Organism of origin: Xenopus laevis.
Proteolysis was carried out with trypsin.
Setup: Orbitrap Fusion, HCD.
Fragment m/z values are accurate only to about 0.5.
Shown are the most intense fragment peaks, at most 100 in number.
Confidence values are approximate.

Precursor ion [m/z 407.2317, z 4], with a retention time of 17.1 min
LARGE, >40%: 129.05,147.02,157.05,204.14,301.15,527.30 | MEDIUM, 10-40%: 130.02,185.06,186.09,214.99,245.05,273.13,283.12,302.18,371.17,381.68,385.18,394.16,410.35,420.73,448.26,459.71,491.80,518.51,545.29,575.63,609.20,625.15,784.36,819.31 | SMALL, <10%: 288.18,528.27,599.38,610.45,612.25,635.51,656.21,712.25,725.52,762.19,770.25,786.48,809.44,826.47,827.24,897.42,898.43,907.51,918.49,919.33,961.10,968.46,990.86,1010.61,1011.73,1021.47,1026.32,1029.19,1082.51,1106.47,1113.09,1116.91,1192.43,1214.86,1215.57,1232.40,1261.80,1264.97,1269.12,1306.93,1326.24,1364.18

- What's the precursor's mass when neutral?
  1624.898 Da, the result of (m/z minus 1.00728) times 4.

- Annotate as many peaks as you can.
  {"147.02": "y1", "204.14": "y2", "301.15": "y3", "448.26": "y4", "545.29": "y5", "273.13": "y5++", "786.48": "y8", "394.16": "y8++", "185.06": "b2", "527.30": "b5", "420.73": "b8++", "1010.61": "b10", "129.05": "y1-H2O", "283.12": "y3-H2O", "656.21": "y7-NH3", "897.42": "y9-NH3", "157.05": "a2 or b3++"}

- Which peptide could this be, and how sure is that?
  ALKDVKGQIGAPM(+15.99)PGK
P(correct): 99%

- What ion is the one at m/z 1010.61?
  m/z 1010.61 is labelled b10, which refers to the first 10 residues (ALKDVKGQIG), charge 1+.

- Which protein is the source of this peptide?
  Pyruvate carboxylase (LOC108715122, A0A1L8GCZ4), residues 1103 to 1118 (other genes whose proteins hold it: 1).

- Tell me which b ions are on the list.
  b2, b5, b8 and b10.